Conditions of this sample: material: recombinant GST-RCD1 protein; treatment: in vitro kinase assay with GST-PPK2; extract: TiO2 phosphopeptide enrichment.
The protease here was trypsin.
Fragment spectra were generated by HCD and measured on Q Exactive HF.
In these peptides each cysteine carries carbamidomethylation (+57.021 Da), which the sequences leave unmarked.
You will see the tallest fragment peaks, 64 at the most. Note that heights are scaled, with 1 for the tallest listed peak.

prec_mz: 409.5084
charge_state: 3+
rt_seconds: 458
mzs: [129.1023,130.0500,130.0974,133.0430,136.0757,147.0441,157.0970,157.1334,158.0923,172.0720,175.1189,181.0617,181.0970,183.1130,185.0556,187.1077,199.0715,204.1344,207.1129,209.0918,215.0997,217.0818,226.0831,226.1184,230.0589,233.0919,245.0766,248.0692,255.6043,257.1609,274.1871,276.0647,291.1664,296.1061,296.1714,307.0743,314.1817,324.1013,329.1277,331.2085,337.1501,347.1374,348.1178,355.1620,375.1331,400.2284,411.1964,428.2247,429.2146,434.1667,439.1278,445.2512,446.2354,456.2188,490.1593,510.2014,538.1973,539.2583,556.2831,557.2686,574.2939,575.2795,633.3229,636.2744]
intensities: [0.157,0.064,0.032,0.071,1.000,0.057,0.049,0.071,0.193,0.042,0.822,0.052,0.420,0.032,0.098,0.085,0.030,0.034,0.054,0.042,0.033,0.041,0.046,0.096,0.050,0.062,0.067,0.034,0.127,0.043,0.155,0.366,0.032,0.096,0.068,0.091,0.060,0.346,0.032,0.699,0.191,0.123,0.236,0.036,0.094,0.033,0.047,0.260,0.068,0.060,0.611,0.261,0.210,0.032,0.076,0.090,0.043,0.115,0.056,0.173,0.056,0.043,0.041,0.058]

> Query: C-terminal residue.
Arginine, R.

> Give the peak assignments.
129.10 (int(GV-CO)), 133.04 (imm. C(cam)), 136.08 (imm. Y), 157.10 (int(GV)), 158.09 (y1-NH3), 172.07 (int(NG)), 175.12 (y1), 217.08 (int(DE-CO)), 245.08 (int(DE)), 248.07 (int(CD-CO)), 257.16 (y2-NH3), 274.19 (y2), 276.06 (int(CD)), 296.11 (a2), 314.18 (y3-NH3), 324.10 (b2), 331.21 (y3), 375.13 (int(CDV)), 428.22 (y4-NH3), 439.13 (b3), 445.25 (y4), 490.16 (int(CDVD)), 510.20 (a4), 538.20 (b4), 556.28 (y5-H2O), 557.27 (y5-NH3), 574.29 (y5)

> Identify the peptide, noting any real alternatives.
1. YCDVDENGVR [0.99]

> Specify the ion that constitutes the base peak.
At m/z 136.0757: imm. Y, corresponding to the immonium ion of tyrosine.

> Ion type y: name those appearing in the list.
y1, y2, y3, y4 and y5.